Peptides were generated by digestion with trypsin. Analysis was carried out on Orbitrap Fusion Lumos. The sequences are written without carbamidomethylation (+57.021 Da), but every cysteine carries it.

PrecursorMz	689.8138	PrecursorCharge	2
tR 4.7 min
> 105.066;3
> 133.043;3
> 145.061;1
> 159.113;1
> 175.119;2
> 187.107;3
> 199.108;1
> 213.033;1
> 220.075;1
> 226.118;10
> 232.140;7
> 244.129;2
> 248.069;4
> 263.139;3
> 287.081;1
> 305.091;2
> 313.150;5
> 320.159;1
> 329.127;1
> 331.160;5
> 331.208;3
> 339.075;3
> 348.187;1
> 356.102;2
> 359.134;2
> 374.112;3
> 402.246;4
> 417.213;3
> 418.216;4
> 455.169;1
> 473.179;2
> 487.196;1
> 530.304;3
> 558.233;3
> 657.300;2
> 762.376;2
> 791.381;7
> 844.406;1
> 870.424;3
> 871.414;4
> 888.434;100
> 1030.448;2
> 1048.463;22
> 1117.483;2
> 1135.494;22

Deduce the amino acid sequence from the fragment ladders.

The precursor is at m/z 689.8138, its charge is 2+, and its neutral mass is 1377.613 Da.

y ions read from the C-terminal end; the starting point is water plus a proton (19.018):
y1 175.119: +156.101 = R
y2 232.140: +57.021 = G
y3 331.208: +99.068 = V
y4 402.246: +71.038 = A
y5 530.304: +128.058 = Q
y7 791.381: +261.077 = a gap that could be C(+57.02) + T, or M(+15.99) + N
y8 888.434: +97.053 = P
y9 1048.463: +160.029 = C(+57.02)
y10 1135.494: +87.031 = S
From: last y ion; to: whole peptide (MH+); difference: 243.13 = a gap that could be D + K, or R + S

b series | from N-terminus | start H+ (1.007):
b2 145.061: +144.054 = a gap that could be G + S
b3 244.129: +99.068 = V
b4 331.160: +87.031 = S

Putting the steps together: <gap 144.054>VSCP<gap 261.077>QAVGR. This is not a full sequence.

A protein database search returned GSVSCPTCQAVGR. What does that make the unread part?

- GS: calculated 144.053, observed 144.054
- TC(cam): calculated 261.078, observed 261.077
The peptide's calculated mass is 1377.613 Da.

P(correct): 0.99
Identified fragments: y1 at 175.119; y2 at 232.140; y3 at 331.208; y4 at 402.246; y5 at 530.304; y7 at 791.381; y8 at 888.434; y9 at 1048.463; y10 at 1135.494; b2 at 145.061; b3 at 244.129; b4 at 331.160; y8-H2O at 870.424; y8-NH3 at 871.414; y9-H2O at 1030.448; y10-H2O at 1117.483; b3-H2O at 226.118; b4-H2O at 313.150; b5-H2O at 473.179; internal SV-CO at 159.113; internal SV at 187.107; internal PT at 199.108; internal SC-CO at 220.075; internal SC at 248.069; internal PTCQ at 487.196; internal PTCQA at 558.233; internal PTCQAV at 657.300; immonium C(cam) at 133.043